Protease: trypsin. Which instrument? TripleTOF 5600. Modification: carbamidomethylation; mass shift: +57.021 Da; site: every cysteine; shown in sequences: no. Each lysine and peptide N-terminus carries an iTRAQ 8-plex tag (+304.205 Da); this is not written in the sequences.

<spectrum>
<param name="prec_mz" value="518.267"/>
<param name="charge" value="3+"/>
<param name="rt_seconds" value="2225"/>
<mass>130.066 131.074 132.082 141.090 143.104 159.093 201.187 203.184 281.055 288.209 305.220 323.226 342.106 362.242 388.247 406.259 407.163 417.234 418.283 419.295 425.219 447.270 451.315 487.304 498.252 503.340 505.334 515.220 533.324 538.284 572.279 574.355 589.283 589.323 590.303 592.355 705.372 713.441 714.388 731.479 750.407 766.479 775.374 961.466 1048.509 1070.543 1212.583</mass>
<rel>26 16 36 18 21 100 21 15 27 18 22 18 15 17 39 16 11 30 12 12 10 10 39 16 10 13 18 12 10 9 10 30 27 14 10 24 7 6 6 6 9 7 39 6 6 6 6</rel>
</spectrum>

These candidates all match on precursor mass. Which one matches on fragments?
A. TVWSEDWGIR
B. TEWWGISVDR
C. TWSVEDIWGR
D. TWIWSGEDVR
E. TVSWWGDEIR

TVSWWGDEIR, listed as E. Count the b and y ions that match: 3 for A, 2 for B, 3 for C, 2 for D and 6 for E.

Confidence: 98%
Ions assigned: 159.093 imm. W, 406.259 b1+, 505.334 b2+, 574.355 b3-H2O+, 589.283 y5+, 592.355 b3+, 775.374 y6+, 961.466 y7+